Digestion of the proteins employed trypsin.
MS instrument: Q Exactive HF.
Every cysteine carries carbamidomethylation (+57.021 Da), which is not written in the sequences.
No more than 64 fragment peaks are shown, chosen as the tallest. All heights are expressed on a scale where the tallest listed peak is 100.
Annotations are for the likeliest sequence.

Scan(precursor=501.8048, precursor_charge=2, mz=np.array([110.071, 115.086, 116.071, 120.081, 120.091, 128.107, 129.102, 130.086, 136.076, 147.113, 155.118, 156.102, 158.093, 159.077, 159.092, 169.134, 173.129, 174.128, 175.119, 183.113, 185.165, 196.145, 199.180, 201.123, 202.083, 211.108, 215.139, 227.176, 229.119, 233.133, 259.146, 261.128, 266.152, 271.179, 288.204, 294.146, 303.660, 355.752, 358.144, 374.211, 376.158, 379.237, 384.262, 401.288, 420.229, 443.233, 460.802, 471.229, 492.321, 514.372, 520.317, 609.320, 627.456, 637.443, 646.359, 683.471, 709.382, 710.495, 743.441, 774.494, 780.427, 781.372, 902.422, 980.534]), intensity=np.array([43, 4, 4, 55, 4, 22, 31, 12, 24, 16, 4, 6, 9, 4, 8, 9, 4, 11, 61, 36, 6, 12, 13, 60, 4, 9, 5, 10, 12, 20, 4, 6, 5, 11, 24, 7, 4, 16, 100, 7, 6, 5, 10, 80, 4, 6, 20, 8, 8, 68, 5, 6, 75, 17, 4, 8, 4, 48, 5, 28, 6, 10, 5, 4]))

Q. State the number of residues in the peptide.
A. 8 amino acid residues.

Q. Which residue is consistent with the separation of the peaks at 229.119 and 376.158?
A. Observed difference: 147.039. Matching residue: methionine (M) with oxidation. Residue mass: 147.035.

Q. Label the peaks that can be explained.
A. y1-NH3 = 158.093 | y1 = 175.119 | int LI-CO = 199.180 | a2 = 201.123 | b2-H2O = 211.108 | int LI = 227.176 | b2 = 229.119 | int M[+15.9949]L-CO = 233.133 | int M[+15.9949]L = 261.128 | y2-NH3 = 271.179 | y2 = 288.204 | b3-H2O = 358.144 | int M[+15.9949]LI = 374.211 | b3 = 376.158 | y6-NH3²⁺ = 379.237 | y3-NH3 = 384.262 | y3 = 401.288 | b4-H2O = 471.229 | y4 = 514.372 | y5 = 627.456 | y6-CH4SO = 710.495 | y6 = 774.494

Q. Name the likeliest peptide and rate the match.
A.
- EVM[+15.9949]LILIR 0.99